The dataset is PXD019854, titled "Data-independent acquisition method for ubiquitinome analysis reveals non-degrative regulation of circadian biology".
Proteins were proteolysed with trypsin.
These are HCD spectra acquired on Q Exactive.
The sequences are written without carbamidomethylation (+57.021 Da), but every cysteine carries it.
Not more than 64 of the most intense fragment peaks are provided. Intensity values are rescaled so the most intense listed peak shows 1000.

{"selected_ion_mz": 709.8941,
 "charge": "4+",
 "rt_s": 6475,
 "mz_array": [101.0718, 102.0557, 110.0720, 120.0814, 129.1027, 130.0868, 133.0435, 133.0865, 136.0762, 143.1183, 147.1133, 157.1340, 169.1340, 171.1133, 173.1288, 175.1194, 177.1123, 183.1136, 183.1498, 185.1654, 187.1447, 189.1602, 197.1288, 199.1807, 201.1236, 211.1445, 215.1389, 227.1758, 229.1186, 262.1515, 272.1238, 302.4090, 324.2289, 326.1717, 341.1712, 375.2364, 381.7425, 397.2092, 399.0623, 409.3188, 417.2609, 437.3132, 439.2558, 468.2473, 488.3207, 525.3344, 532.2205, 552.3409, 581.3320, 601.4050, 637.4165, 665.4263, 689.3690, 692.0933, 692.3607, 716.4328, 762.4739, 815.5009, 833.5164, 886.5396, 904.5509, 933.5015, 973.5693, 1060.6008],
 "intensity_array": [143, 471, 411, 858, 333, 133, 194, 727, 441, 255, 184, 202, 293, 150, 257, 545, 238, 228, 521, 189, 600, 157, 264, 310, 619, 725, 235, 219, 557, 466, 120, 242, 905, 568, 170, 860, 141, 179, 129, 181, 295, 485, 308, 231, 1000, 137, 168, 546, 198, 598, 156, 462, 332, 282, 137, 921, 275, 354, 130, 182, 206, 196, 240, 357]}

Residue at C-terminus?
R = arginine.

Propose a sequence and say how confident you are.
LDPLLLPVEAAICEK(gg)SSAVDILLSR 0.99

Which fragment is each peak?
102.0557  Imm-E
133.0435  Imm-C(cam)
175.1194  y1
201.1236  a2
229.1186  b2
262.1515  y2
272.1238  internal EAA
324.2289  internal PLL
326.1717  b3
375.2364  y3
397.2092  internal PVEA
437.3132  internal PLLL
439.2558  b4
468.2473  internal PVEAA
488.3207  y4
532.2205  internal CEK(gg)
552.3409  b5
581.3320  internal PVEAAI
601.4050  y5
665.4263  b6
692.3607  y18^3+
716.4328  y6
762.4739  b7
815.5009  y7
886.5396  y8
973.5693  y9
1060.6008  y10

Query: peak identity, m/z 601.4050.
Peak m/z 601.4050 -> y5: the last 5 residues (ILLSR), charge 1+.

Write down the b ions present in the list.
b2, b3, b4, b5, b6 and b7.